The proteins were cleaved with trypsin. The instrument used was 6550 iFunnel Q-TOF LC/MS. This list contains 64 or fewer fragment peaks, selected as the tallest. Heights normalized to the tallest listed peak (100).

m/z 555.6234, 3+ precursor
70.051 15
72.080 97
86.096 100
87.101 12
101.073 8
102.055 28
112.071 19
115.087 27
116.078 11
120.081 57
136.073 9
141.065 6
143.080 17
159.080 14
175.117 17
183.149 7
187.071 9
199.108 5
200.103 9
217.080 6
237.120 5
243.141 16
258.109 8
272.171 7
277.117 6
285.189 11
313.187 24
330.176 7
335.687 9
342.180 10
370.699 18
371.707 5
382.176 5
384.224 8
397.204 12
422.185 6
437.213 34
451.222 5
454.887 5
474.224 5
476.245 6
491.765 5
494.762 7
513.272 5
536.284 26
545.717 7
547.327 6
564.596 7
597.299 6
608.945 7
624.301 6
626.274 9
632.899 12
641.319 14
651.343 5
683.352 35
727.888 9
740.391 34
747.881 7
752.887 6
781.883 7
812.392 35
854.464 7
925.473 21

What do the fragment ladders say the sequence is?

The uncharged mass of the precursor at m/z 555.6234 (3+) is 1663.848 Da.

y-ion ladder, read starting at the C-terminus, from H2O plus a proton (19.018):
y1 175.117: +156.099 = R
y3 437.213: +262.096 = a gap that fits D + F, or M + M (order open)
y4 536.284: +99.071 = V
y5 683.352: +147.068 = F
y6 812.392: +129.040 = E
y7 925.473: +113.081 = L/I
From the last y ion to the intact peptide (MH+): 739.38 = a gap of unknown composition

b series, read from the N-terminus, starting from a proton (1.007):
b2 143.080: +142.073 = perhaps A + A
b3 200.103: +57.023 = G
b4 313.187: +113.084 = L/I
b5 384.224: +71.037 = A
b6 513.272: +129.048 = E
b7 641.319: +128.047 = Q
b8 740.391: +99.072 = V

The steps fix [gap 142.073]GLAEQVLEFV[gap 262.096]R, where a mass stands for residues that they leave open. L stands for leucine or isoleucine, which have the same mass.

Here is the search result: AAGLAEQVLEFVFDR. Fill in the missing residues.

AA accounts for the 142.073 gap (calc. 142.074).
FD accounts for the 262.096 gap (calc. 262.095).
Total: 1663.857 Da calculated, 1663.848 Da from the precursor.

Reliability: 0.99
Peaks accounted for: L/I immonium 86.10 | V immonium 72.08 | F immonium 120.08 | y_5+ 683.35 | y_6+ 812.39 | b_8+ 740.39 | y_3+ 437.21 | E immonium 102.06 | a_2+ 115.09 | y_4+ 536.28 | b_4+ 313.19 | y_7+ 925.47 | y_1+ 175.12 | b_2+ 143.08 | b_7+ 641.32 | L/I immonium isotope 87.10 | a_4+ 285.19 | y_5++ 342.18 | b_3+ 200.10 | internal EQ 258.11 | b_5+ 384.22 | b_7-NH3+ 624.30 | internal EF 277.12 | y_13-H2O++ 752.89 | b_6+ 513.27